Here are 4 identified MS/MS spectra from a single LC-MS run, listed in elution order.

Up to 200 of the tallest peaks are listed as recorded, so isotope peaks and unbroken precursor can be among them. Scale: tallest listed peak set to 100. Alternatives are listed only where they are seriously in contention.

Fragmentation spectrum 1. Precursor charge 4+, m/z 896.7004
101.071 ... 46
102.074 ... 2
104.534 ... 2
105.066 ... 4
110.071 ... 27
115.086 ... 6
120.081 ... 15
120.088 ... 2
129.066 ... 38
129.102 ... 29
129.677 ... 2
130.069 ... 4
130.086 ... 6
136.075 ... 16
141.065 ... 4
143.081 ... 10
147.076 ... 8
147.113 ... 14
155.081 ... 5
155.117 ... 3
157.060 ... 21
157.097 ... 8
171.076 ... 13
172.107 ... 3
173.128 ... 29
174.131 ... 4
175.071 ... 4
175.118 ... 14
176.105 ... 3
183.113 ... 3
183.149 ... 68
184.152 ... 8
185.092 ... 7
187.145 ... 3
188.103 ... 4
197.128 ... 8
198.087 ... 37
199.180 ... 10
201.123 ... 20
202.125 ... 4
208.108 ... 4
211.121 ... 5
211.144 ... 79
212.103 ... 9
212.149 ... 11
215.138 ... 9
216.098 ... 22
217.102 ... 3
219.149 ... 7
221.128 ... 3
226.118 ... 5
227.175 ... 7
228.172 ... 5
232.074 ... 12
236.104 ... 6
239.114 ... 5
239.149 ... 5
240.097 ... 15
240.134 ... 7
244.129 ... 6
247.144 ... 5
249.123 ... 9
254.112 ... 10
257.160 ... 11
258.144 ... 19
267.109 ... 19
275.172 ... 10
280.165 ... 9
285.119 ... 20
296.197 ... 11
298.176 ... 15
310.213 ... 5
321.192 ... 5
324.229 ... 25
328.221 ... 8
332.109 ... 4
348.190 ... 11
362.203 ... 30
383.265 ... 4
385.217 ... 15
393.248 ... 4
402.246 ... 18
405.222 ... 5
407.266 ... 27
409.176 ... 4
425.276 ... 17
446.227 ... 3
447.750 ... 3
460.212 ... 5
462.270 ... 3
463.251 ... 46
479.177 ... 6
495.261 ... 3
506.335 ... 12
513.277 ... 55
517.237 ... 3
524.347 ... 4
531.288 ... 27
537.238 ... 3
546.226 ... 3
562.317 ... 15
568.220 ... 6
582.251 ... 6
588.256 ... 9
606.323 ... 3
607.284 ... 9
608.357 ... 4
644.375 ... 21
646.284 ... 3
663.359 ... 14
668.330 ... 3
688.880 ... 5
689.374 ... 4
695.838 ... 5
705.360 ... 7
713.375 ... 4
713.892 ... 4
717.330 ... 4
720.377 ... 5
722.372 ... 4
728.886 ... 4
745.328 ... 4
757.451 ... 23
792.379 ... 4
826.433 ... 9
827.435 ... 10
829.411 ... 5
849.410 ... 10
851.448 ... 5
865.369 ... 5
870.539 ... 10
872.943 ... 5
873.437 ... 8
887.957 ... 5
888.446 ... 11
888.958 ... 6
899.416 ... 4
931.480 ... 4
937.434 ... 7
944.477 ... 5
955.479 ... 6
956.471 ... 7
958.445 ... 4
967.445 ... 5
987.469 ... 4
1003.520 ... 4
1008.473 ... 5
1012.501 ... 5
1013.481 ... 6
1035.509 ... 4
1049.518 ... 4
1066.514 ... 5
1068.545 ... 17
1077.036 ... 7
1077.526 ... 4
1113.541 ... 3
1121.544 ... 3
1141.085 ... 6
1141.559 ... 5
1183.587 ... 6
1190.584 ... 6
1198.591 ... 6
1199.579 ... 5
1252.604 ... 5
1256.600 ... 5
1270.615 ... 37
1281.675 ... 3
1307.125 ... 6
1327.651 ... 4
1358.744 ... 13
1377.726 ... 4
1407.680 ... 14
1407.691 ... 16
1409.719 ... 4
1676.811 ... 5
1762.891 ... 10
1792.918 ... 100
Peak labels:
| m/z | ion |
|---|---|
| 101.07 | a2 |
| 102.07 | a2 13C |
| 110.07 | immonium H |
| 120.08 | immonium F |
| 129.07 | b2 |
| 129.10 | y1-H2O |
| 130.07 | b2 13C |
| 130.09 | y1-NH3 |
| 136.08 | immonium Y |
| 147.11 | y1 |
| 188.10 | a3 |
| 198.09 | b3-H2O |
| 216.10 | b3 |
| 217.10 | b3 13C |
| 226.12 | internal SVG-H2O |
| 244.13 | internal SVG |
| 257.16 | y2-H2O |
| 258.14 | y2-NH3 |
| 275.17 | y2 |
| 280.17 | internal SPL-H2O |
| 285.12 | b4-H2O |
| 298.18 | internal SPL |
| 310.21 | internal LIT-H2O |
| 324.23 | internal PLI |
| 328.22 | internal LIT |
| 332.11 | internal TDD |
| 348.19 | internal TVF |
| 362.20 | y3 |
| 405.22 | internal GPLH |
| 425.28 | internal PLIT |
| 446.23 | y4-NH3 |
| 463.25 | y4 |
| 479.18 | internal FTDD |
| 495.26 | b6-H2O |
| 524.35 | internal PLITV |
| 562.32 | y5 |
| 663.36 | y6 |
| 826.43 | y7 |
| 827.44 | y7 13C |
| 829.41 | y15-NH3 2+ |
| 955.48 | y8 |
| 1012.50 | y18 2+ |
| 1068.55 | y9 |
| 1183.59 | y10 |
| 1252.60 | y11-H2O |
| 1270.62 | y11 |
| 1407.68 | y12 |
Putative IDs:
* GASSPLITVFTDDKGAYSVGPLHSDLEYTVTSQK [90%]
Measured neutral mass: 3582.772 Da; Order not shown by the fragments: G1-A2, S4-A16, Y17-L22

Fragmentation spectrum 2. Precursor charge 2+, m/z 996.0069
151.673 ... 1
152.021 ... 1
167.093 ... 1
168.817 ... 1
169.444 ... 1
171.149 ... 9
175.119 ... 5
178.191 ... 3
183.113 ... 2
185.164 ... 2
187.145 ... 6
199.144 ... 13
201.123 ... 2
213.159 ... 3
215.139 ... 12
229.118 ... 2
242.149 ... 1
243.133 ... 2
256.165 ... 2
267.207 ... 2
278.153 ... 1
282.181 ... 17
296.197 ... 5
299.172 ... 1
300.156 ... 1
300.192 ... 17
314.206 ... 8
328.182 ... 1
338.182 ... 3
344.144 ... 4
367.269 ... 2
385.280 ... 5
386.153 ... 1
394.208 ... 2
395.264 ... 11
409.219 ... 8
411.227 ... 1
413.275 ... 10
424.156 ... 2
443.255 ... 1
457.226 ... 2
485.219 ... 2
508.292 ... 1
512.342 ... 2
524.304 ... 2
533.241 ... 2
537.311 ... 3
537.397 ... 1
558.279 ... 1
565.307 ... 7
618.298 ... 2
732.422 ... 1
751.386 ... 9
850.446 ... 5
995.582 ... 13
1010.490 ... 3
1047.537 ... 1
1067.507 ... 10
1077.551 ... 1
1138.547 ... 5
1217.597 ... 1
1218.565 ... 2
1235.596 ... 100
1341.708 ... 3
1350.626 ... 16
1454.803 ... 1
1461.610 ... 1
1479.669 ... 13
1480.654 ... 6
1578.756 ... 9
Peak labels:
| m/z | ion |
|---|---|
| 171.15 | a2 |
| 175.12 | y1 |
| 183.11 | internal VT-H2O |
| 185.16 | internal LV-CO |
| 187.15 | internal TL-CO |
| 199.14 | b2 |
| 201.12 | internal VT |
| 213.16 | internal LV |
| 215.14 | internal TL |
| 229.12 | internal VE |
| 282.18 | b3-H2O |
| 296.20 | internal VTL-H2O |
| 300.19 | b3 |
| 314.21 | internal VTL |
| 338.18 | y2 |
| 344.14 | internal VED |
| 385.28 | a4 |
| 395.26 | b4-H2O |
| 409.22 | y3 |
| 413.28 | b4 |
| 457.23 | internal LVED |
| 485.22 | internal PAGC(cam)V |
| 508.29 | y4 |
| 512.34 | b5 |
| 565.31 | y5 |
| 618.30 | y11 2+ |
| 751.39 | y6 |
| 850.45 | y7 |
| 1010.49 | y8 |
| 1067.51 | y9 |
| 1138.55 | y10 |
| 1218.57 | y11-NH3 |
| 1235.60 | y11 |
| 1350.63 | y12 |
| 1479.67 | y13 |
Putative IDs:
* VVTLVEDPAGC(cam)VWGVAYR [99%]
Measured neutral mass: 1989.999 Da; Order not shown by the fragments: none

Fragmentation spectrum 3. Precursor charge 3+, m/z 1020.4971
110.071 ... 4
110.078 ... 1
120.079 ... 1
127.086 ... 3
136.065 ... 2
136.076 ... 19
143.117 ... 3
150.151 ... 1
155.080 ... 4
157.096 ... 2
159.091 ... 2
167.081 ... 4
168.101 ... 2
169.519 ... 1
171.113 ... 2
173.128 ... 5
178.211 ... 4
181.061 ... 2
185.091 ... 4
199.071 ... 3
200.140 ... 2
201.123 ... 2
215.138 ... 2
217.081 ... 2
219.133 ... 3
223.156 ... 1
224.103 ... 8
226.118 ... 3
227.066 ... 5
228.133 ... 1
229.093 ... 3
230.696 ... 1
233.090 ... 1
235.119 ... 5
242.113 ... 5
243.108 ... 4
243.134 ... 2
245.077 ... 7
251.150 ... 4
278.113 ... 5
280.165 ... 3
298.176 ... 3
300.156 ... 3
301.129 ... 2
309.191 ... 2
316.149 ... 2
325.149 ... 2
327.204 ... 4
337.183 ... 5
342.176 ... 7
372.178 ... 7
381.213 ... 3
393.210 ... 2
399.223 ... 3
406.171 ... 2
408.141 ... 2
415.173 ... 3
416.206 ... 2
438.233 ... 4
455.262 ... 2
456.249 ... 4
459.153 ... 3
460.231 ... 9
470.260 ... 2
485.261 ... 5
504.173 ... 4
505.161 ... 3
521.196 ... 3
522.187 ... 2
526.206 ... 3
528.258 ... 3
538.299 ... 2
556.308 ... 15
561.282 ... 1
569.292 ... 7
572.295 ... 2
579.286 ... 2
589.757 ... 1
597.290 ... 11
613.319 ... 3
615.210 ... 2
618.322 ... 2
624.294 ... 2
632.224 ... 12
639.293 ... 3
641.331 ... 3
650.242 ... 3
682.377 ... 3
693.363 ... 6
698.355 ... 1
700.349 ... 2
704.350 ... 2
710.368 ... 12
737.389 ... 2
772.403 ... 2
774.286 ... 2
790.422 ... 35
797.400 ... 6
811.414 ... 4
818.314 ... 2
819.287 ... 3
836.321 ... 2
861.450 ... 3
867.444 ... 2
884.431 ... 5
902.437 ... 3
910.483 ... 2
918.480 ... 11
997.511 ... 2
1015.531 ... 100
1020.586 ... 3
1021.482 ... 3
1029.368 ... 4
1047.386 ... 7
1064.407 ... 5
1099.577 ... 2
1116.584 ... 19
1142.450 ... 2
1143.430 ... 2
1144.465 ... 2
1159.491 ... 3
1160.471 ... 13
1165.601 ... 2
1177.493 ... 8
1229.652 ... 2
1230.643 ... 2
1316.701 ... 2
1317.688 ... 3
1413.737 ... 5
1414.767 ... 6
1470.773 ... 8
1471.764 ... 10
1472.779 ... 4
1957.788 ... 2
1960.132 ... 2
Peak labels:
| m/z | ion |
|---|---|
| 110.07 | immonium H |
| 127.09 | internal GP-CO |
| 136.08 | immonium Y |
| 143.12 | internal GI-CO |
| 155.08 | internal GP |
| 157.10 | internal PS-CO |
| 159.09 | immonium W |
| 167.08 | internal PS-H2O |
| 171.11 | internal GI |
| 185.09 | internal PS |
| 200.14 | internal NL-CO |
| 201.12 | y2-H2O |
| 215.14 | internal LT |
| 217.08 | a2 |
| 219.13 | y2 |
| 223.16 | internal HL-CO |
| 224.10 | internal GPS-H2O |
| 226.12 | internal PGA |
| 227.07 | b2-H2O |
| 228.13 | internal NL |
| 229.09 | internal NN |
| 235.12 | internal PH |
| 242.11 | internal GPS |
| 243.11 | internal NQ |
| 243.13 | internal IE |
| 245.08 | b2 |
| 251.15 | internal HL |
| 278.11 | internal YN |
| 280.17 | internal PSL-H2O |
| 298.18 | internal PSL |
| 300.16 | internal IEG |
| 301.13 | internal WN |
| 342.18 | internal NNL |
| 372.18 | internal PHH |
| 399.22 | internal PSLT |
| 406.17 | internal YNQ |
| 408.14 | b3 |
| 415.17 | internal WNN |
| 455.26 | internal NNLI |
| 460.23 | internal PGAPH |
| 470.26 | internal NLIE |
| 485.26 | internal PHHL |
| 504.17 | b4-H2O |
| 505.16 | b4-NH3 |
| 521.20 | internal DYNQ |
| 522.19 | b4 |
| 528.26 | internal WNNL |
| 538.30 | y5-H2O |
| 556.31 | y5 |
| 572.30 | internal PHHLS |
| 597.29 | internal PGAPHH |
| 632.22 | b5-H2O |
| 650.24 | b5 |
| 693.36 | y6 |
| 772.40 | y7-H2O |
| 790.42 | y7 |
| 818.31 | b6-H2O |
| 819.29 | b6-NH3 |
| 836.32 | b6 |
| 861.45 | y8 |
| 918.48 | y9 |
| 997.51 | y10-H2O |
| 1015.53 | y10 |
| 1047.39 | b8-NH3 |
| 1064.41 | b8 |
| 1116.58 | y11 |
| 1159.49 | b9-H2O |
| 1160.47 | b9-NH3 |
| 1177.49 | b9 |
| 1229.65 | y12 |
| 1316.70 | y13 |
| 1317.69 | y25-H2O 2+ |
| 1413.74 | y14 |
| 1470.77 | y15 |
Putative IDs:
* EDYNQWNNLIEGIGPSLTPGAPHHLSSL [99%]
Measured neutral mass: 3058.469 Da; Order not shown by the fragments: E1-D2, I10-I13, H24-S26, S27-L28

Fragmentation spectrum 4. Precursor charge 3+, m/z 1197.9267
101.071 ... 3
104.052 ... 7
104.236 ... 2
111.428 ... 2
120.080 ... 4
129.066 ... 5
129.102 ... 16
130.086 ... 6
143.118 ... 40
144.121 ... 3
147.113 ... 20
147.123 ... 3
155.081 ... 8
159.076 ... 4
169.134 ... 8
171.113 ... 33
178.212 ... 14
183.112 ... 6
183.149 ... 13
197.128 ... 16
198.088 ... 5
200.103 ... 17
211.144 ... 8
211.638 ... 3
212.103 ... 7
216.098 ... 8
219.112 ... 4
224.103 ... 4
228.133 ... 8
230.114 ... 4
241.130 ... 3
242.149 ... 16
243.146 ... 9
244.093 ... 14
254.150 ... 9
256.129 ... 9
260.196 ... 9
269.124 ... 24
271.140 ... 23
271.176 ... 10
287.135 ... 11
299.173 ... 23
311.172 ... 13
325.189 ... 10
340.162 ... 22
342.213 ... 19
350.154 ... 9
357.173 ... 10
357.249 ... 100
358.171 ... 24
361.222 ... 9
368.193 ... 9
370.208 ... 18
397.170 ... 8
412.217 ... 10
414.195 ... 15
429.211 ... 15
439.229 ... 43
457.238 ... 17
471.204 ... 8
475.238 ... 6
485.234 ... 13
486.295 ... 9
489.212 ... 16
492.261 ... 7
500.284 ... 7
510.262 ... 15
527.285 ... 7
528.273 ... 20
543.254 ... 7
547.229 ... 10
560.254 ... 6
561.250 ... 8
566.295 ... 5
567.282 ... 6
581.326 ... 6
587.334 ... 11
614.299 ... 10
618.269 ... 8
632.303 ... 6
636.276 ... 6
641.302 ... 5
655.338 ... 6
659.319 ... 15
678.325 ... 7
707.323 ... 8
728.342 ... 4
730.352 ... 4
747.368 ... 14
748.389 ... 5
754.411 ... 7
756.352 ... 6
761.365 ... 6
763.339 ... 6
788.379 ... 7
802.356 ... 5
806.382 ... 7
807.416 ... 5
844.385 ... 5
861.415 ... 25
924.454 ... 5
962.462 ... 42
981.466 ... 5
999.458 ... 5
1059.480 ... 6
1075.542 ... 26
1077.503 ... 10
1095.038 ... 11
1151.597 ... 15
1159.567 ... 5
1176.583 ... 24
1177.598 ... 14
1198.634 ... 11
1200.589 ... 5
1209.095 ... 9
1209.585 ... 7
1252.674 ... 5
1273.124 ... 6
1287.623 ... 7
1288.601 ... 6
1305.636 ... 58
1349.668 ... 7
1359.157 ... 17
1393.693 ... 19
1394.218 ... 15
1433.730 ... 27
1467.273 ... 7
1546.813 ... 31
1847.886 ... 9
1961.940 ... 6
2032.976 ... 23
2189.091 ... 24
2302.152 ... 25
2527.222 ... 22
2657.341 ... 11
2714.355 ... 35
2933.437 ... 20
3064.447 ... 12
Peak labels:
| m/z | ion |
|---|---|
| 101.07 | immonium Q |
| 104.05 | immonium M |
| 120.08 | immonium F |
| 129.07 | internal AG |
| 129.10 | y1-H2O |
| 130.09 | y1-NH3 |
| 143.12 | a2 |
| 144.12 | a2 13C |
| 147.11 | y1 |
| 159.08 | internal AS |
| 171.11 | b2 |
| 183.15 | internal PL-CO |
| 198.09 | internal TN-H2O |
| 200.10 | internal AGA |
| 211.14 | internal PL |
| 212.10 | internal ASA-H2O |
| 216.10 | internal TN |
| 219.11 | internal FA |
| 228.13 | internal VAG |
| 230.11 | internal ASA |
| 242.15 | b3 |
| 244.09 | internal QD |
| 260.20 | y2 |
| 271.18 | a4 |
| 287.14 | internal AGAS |
| 299.17 | b4 |
| 342.21 | a5 |
| 350.15 | internal AMF |
| 357.17 | internal LQD |
| 357.25 | y3 |
| 370.21 | b5 |
| 414.20 | internal GLQD |
| 439.23 | b6-H2O |
| 457.24 | b6 |
| 486.30 | y4 |
| 489.21 | internal LTNC(cam) |
| 500.28 | a7 |
| 510.26 | b7-H2O |
| 528.27 | b7 |
| 587.33 | y5 |
| 641.30 | b8-H2O |
| 659.32 | b8 |
| 730.35 | y6-NH3 |
| 747.37 | y6 |
| 788.38 | b9-H2O |
| 806.38 | b9 |
| 844.39 | y7-NH3 |
| 861.42 | y7 |
| 924.45 | y16 2+ |
| 962.46 | y8 |
| 981.47 | y17 2+ |
| 1075.54 | y9 |
| 1095.04 | y20 2+ |
| 1151.60 | y21 2+ |
| 1159.57 | y10-NH3 |
| 1176.58 | y10 |
| 1200.59 | y22-NH3 2+ |
| 1209.10 | y22 2+ |
| 1273.12 | y23 2+ |
| 1287.62 | y11-H2O |
| 1288.60 | y11-NH3 |
| 1305.64 | y11 |
| 1349.67 | y25-NH3 2+ |
| 1393.69 | y26 2+ |
| 1433.73 | y12 |
| 1546.81 | y13 |
| 1847.89 | y16 |
| 1961.94 | y17 |
| 2032.98 | y18 |
| 2189.09 | y20 |
| 2302.15 | y21 |
| 2527.22 | y23-H2O |
| 2714.36 | b28-NH3 |
| 2933.44 | y27 |
| 3064.45 | y28 |
Putative IDs:
* AVAGASAMFAGLQDLGVANGEDLKETLTNC(cam)TEPLK [99%]
Measured neutral mass: 3590.758 Da; Order not shown by the fragments: A1-V2, A10-L12, G16-V17, G20-D22

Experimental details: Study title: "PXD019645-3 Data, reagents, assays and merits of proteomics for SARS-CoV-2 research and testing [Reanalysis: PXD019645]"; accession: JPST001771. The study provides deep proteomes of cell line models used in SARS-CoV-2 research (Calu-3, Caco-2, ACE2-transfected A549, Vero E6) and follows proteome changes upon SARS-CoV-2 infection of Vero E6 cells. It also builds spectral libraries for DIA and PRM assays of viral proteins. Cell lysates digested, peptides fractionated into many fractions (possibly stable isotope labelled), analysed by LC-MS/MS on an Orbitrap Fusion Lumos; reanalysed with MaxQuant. Conditions of this sample: material: cells. The protein sample was treated with trypsin for digestion. Which instrument? Orbitrap Fusion Lumos.